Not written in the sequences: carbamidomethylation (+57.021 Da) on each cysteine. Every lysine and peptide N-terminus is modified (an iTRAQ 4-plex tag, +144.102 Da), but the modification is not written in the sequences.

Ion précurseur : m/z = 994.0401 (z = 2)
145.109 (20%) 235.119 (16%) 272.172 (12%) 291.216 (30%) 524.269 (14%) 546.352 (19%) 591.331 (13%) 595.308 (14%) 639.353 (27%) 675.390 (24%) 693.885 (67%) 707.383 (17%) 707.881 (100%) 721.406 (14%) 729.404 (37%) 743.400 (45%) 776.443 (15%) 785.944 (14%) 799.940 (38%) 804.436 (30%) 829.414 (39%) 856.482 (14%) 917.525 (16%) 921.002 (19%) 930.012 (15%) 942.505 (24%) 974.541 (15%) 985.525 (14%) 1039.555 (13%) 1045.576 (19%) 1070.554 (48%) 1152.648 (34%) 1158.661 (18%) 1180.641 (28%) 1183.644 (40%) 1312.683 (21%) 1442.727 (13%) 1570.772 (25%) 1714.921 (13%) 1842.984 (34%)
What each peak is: nothing assigned
ID: unassigned
Measured neutral mass: 1986.066 Da

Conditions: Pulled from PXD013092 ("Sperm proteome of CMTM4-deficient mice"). organism=Mus musculus. Sample conditions: material: sperm; itraq mix: Cmtm4 knockout and wild type. The protease used was trypsin. Acquired on Q Exactive.